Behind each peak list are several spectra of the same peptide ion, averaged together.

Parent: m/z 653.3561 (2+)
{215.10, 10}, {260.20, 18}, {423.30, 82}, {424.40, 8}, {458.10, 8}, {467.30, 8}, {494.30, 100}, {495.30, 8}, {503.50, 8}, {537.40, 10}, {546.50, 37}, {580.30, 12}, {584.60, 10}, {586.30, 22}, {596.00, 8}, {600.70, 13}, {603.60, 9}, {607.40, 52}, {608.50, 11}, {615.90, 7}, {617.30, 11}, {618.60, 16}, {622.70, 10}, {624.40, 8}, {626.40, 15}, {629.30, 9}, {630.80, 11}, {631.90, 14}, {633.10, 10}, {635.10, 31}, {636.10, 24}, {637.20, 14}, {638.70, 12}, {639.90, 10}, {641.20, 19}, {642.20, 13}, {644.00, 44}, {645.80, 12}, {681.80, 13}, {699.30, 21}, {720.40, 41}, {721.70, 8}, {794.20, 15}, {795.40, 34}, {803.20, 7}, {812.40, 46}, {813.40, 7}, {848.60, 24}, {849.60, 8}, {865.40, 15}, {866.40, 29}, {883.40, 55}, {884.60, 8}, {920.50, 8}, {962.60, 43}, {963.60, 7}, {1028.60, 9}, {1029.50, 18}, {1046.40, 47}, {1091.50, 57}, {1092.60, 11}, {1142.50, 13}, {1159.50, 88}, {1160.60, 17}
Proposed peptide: DVENQLLAYIK [99%]
Elemental formula: C59H96N14O19; Monoisotopic mass: 1304.6976 Da; Share of listed intensity explained: 73%; Species: Schizosaccharomyces pombe; Order not fixed by the main ion series: none
Fragment matches:
215.10  b(2)
260.20  y(2)
423.30  y(3)
424.40  y(3) iso1
458.10  b(4)
494.30  y(4)
495.30  y(4) iso1
546.50  y(9)^2
586.30  b(5)
596.00  y(10)^2
607.40  y(5)
608.50  y(5) iso1
644.00  precursor-18^2
699.30  b(6)
720.40  y(6)
795.40  b(7)-17
812.40  b(7)
813.40  b(7) iso1
848.60  y(7)
849.60  y(7) iso1
865.40  b(8)-18
866.40  b(8)-17
883.40  b(8)
884.60  b(8) iso1
962.60  y(8)
963.60  y(8) iso1
1029.50  b(9)-17
1046.40  b(9)
1091.50  y(9)
1092.60  y(9) iso1
1142.50  b(10)-17
1159.50  b(10)
1160.60  b(10) iso1

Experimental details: The sample originates from Schizosaccharomyces pombe. For these spectra the fragmentation method was CID. Fragment m/z values are accurate only to about 0.5.